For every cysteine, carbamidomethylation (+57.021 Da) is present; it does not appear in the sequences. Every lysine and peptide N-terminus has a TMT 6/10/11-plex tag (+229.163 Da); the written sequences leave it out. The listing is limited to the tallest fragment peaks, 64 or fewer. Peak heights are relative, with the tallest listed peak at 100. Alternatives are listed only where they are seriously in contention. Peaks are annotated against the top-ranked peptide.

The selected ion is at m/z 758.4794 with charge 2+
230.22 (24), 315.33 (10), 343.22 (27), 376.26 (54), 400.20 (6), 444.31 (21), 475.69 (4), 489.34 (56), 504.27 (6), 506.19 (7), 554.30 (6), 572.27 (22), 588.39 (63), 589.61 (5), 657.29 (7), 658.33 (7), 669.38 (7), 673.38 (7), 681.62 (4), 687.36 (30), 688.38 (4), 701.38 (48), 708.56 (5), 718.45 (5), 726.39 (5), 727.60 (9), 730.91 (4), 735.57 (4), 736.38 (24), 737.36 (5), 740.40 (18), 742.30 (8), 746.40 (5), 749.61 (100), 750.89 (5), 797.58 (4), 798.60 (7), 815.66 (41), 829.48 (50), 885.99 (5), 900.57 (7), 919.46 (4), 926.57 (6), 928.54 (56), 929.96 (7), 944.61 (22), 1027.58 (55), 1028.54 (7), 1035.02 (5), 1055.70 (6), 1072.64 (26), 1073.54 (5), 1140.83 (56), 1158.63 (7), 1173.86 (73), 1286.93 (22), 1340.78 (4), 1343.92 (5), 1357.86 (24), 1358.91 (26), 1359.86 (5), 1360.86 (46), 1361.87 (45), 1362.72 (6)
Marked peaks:
mz,ion
376.26,y1
489.34,y2
588.39,y3
687.36,y4
815.66,y5
944.61,y6
1072.64,y7
1173.86,y8
343.22,b1
444.31,b2
572.27,b3
701.38,b4
829.48,b5
928.54,b6
1027.58,b7
1140.83,b8
797.58,y5-H2O
798.60,y5-NH3
926.57,y6-H2O
1055.70,y7-NH3
554.30,b3-H2O
315.33,a1
673.38,a4
900.57,a6
749.61,precursor-H2O 2+
688.38,y4 M+1
1028.54,b7 M+1
1073.54,y7 M+1
Assignment: LTQEQVVLK
Estimated probability: 99%
Runners-up: none
Mods: only the fixed ones | Bond coverage: 8 of 8 | Protein's organism: Paratrimastix pyriformis | Neutral mass: 1514.944 Da | Residues the ladder does not order: none

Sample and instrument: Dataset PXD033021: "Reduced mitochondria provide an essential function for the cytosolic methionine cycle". Sampled organism(s): Paratrimastix pyriformis. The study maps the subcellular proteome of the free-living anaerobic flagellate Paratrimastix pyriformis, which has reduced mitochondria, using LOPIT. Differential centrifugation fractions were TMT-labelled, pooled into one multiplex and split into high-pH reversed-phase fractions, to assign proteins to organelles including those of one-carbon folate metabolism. The sample: material: cells; tmt channels: differential centrifugation subcellular fractions (LOPIT). Proteins were cut into peptides with trypsin. Instrument: Orbitrap Fusion; fragmentation: CID. Fragments were measured at unit resolution, so match them within 0.5 m/z.